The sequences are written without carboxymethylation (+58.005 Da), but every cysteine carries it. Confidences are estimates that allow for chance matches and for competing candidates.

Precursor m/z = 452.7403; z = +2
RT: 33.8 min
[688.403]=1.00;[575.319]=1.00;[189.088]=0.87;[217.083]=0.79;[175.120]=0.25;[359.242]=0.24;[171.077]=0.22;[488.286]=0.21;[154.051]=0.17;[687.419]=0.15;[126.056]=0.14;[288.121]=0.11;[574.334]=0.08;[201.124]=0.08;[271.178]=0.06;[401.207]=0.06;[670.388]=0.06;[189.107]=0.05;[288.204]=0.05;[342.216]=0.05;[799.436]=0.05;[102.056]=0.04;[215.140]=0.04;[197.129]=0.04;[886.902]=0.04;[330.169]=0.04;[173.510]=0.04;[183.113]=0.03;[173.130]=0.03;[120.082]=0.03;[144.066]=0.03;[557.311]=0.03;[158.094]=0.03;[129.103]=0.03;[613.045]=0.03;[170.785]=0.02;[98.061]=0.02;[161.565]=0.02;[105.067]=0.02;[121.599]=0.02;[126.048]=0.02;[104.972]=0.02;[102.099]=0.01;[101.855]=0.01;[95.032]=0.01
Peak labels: 175.120 y1, 288.204 y2, 359.242 y3, 488.286 y4, 575.319 y5, 688.403 y6, 217.083 b2, 330.169 b3, 158.094 y1-NH3, 271.178 y2-NH3, 342.216 y3-NH3, 557.311 y5-H2O, 670.388 y6-H2O, 799.436 y7-H2O, 189.088 a2, 173.130 internal-LS-CO, 183.113 internal-LS-H2O, 201.124 internal-LS, 288.121 internal-SQ[+0.9840]A, 401.207 internal-LSQ[+0.9840]A, 102.056 imm. E
Interpretation: SELSQ[+0.9840]AIR
Confidence in the match: 99%
Not ruled out: -
Elemental formula: C37H65N11O15
Precursor error: -0.1 ppm
Share of listed intensity explained: 80%
Backbone bonds with an ion: 6 of 7
From protein: Uncharacterized protein (MEDL_48358, A0A8S3TQ41)
Position in protein: 312-319
Species: Mytilus edulis
Precursor neutral mass: 903.466 Da

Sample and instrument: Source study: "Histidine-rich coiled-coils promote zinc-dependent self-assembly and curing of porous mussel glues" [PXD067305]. The sample under study is from Mytilus edulis. The study examines a histidine-rich mussel foot protein (mefp-12) and its role in zinc-dependent assembly and curing of mussel adhesive plaques. Gel bands of mussel glue proteins were analysed by proteomics to identify proteins. Proteins were proteolysed with trypsin. These spectra were measured on Orbitrap Fusion.